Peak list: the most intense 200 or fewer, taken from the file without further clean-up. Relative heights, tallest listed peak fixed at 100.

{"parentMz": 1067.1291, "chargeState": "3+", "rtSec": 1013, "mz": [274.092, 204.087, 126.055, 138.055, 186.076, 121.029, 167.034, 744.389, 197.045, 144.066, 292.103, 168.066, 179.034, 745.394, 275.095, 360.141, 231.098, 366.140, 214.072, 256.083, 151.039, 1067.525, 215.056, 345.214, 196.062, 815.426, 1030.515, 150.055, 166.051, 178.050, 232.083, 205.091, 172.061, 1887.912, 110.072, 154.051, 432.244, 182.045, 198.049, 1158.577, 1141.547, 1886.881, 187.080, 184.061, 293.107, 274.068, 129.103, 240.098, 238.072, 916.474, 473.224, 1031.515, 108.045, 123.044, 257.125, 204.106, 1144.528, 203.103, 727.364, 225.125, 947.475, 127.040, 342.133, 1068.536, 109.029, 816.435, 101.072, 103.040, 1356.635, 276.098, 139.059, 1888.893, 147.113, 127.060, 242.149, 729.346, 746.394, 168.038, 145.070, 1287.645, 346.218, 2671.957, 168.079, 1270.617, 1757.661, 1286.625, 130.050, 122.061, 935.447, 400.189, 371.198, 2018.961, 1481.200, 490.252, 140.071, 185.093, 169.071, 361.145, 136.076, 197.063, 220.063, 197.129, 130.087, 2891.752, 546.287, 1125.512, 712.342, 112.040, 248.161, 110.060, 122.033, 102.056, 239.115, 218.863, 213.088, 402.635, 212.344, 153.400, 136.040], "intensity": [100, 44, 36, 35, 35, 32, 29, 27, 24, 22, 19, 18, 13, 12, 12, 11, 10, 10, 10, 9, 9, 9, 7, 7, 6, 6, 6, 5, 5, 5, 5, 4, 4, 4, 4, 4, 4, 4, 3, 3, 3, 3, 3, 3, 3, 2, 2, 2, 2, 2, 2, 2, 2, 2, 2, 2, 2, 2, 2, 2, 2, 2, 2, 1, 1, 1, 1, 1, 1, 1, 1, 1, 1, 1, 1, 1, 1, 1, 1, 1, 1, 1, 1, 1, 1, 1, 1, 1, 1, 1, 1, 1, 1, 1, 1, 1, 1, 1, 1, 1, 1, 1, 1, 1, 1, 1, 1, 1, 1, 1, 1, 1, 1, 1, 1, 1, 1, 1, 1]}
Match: no reliable match
Observed mass: 3198.365 Da

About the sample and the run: Protease used: trypsin. Peptides were fragmented with HCD and the spectra were recorded on Q Exactive.